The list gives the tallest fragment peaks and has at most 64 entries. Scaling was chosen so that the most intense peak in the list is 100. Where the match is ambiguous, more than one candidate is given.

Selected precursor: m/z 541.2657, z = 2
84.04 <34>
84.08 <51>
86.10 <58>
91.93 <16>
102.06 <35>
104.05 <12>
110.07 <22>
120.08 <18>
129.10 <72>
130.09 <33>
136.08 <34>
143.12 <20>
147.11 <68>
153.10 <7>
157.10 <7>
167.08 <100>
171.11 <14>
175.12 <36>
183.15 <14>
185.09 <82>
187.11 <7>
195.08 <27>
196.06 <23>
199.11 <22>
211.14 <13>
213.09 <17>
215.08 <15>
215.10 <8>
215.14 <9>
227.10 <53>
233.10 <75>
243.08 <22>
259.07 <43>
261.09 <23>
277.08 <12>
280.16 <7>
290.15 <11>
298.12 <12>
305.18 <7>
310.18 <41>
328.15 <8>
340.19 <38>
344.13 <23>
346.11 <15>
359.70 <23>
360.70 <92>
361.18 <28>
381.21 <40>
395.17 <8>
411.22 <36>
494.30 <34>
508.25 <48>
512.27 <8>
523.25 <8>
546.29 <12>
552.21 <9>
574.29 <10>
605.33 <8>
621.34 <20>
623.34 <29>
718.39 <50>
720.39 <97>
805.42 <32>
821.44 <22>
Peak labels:
| m/z | ion |
|---|---|
| 84.04 | immonium E-H2O |
| 84.08 | immonium K-NH3 |
| 86.10 | immonium L/I |
| 102.06 | a1 |
| 104.05 | immonium M |
| 129.10 | y1-H2O |
| 130.09 | y1-NH3 |
| 136.08 | immonium Y |
| 147.11 | y1 |
| 171.11 | internal-TP-CO |
| 199.11 | internal-TP |
| 227.10 | internal-PE |
| 233.10 | a2 |
| 243.08 | b2-H2O |
| 261.09 | b2 |
| 310.18 | y2 |
| 328.15 | internal-TPE |
| 340.19 | internal-PEL |
| 344.13 | b3-H2O |
| 360.70 | y6++ |
| 381.21 | y3 |
| 411.22 | y7++ |
| 494.30 | y4 |
| 574.29 | internal-PELAY |
| 605.33 | y5-H2O |
| 623.34 | y5 |
| 720.39 | y6 |
| 821.44 | y7 |
Proposed peptides:
- EMTPELAYK	very high
Modifications: none
Monoisotopic mass: 1080.5161 Da
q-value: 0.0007
Protein's organism: Coprothermobacter proteolyticus
Order not shown by the fragments: E1-M2

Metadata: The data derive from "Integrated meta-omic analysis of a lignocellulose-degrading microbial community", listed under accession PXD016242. The protease used was trypsin. MS/MS on Q Exactive, fragmentation by HCD.